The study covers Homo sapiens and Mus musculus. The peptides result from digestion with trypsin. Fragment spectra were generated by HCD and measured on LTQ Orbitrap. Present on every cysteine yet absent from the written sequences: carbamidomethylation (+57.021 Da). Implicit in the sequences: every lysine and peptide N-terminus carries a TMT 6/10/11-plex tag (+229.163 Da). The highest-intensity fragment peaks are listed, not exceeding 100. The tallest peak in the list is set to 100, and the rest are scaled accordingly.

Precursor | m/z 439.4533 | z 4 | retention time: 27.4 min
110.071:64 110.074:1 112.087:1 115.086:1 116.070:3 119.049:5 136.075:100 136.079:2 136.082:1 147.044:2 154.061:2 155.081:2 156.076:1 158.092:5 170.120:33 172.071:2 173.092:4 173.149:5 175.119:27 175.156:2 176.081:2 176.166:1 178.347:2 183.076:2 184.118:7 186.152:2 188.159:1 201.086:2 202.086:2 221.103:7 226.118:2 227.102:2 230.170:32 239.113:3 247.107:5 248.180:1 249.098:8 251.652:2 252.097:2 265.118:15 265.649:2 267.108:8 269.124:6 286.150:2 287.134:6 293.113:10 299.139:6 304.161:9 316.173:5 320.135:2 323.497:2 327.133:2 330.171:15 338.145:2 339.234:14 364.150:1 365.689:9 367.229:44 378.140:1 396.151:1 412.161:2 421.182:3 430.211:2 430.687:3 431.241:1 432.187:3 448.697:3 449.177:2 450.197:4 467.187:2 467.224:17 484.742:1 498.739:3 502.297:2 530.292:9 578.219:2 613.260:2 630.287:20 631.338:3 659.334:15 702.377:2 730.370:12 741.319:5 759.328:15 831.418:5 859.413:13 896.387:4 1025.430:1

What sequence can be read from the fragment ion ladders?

Precursor (4+) at m/z 439.4533: neutral mass 1753.784 Da.

y ions, from the C-terminus, starting at water plus a proton (19.018):
y1 175.119: +156.101 = R
y2 304.161: +129.042 = E
y3 467.224: +163.063 = Y
y4 630.287: +163.063 = Y
y5 759.328: +129.041 = E
y6 896.387: +137.059 = H
y7 1025.430: +129.043 = E
MH+ minus the last y ion: 729.36 = a gap, left open

b ions read from the N-terminal end; the starting point is a proton (1.007):
b1 367.229: +366.222 = H with the terminal +229.16
b2 530.292: +163.063 = Y
b3 659.334: +129.042 = E
b4 730.370: +71.036 = A
b5 859.413: +129.043 = E

Matched to HYEAEHEYYER, 1753.790 Da calc.

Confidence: almost certain, 99%
Peak labels: 175.119 y(1), 304.161 y(2), 467.224 y(3), 630.287 y(4), 759.328 y(5), 896.387 y(6), 448.697 y(6)++, 1025.430 y(7), 613.260 y(9)++, 367.229 b(1), 184.118 b(1)++, 530.292 b(2), 265.649 b(2)++, 659.334 b(3), 330.171 b(3)++, 730.370 b(4), 365.689 b(4)++, 859.413 b(5), 430.211 b(5)++, 498.739 b(6)++, 158.092 y(1)-NH3, 286.150 y(2)-H2O, 287.134 y(2)-NH3, 450.197 y(3)-NH3, 741.319 y(5)-H2O, 339.234 a(1), 502.297 a(2), 631.338 a(3), 702.377 a(4), 831.418 a(5), 173.092 int EA-CO, 183.076 int EA-H2O, 201.086 int EA, 239.113 int EH-CO, 249.098 int EH-H2O, 265.118 int YE-CO, 267.108 int EH, 293.113 int YE, 299.139 int YY-CO, 320.135 int AEH-H2O, 327.133 int YY, 338.145 int AEH, 364.150 int YEA, 378.140 int EHE-H2O, 396.151 int EHE, 467.187 int EAEH, 110.071 imm H, 112.087 imm R-NH3, 136.075 imm Y, 230.170 cleaved tag